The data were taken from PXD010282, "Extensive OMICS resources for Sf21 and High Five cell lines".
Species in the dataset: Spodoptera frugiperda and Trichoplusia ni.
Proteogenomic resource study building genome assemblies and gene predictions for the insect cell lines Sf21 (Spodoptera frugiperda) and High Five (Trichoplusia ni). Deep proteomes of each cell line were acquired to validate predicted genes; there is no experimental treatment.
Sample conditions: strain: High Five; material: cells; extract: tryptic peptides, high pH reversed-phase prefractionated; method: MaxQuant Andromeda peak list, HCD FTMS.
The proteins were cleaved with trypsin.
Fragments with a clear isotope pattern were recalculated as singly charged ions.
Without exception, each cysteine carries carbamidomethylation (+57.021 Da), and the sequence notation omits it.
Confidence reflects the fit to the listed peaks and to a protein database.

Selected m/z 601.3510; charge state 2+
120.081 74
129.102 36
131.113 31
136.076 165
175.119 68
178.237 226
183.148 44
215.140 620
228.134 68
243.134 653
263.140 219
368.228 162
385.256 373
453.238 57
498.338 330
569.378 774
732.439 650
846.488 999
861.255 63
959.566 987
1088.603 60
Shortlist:
#1 LELNYALPLR, confident
Chemical formula: C56H92N14O15 | Calculated monoisotopic mass: 1200.6867 Da | Precursor mass error: +0.7 ppm | Share of listed intensity explained: 90% | Bond coverage: 8 of 9 | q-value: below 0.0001 | Organism: Trichoplusia ni
Matched peaks: 136.076 = immonium Y, 175.119 = y1, 215.140 = a2, 228.134 = internal LN, 243.134 = b2, 368.228 = y3-NH3, 385.256 = y3, 453.238 = b4-NH3, 498.338 = y4, 569.378 = y5, 732.439 = y6, 846.488 = y7, 959.566 = y8, 1088.603 = y9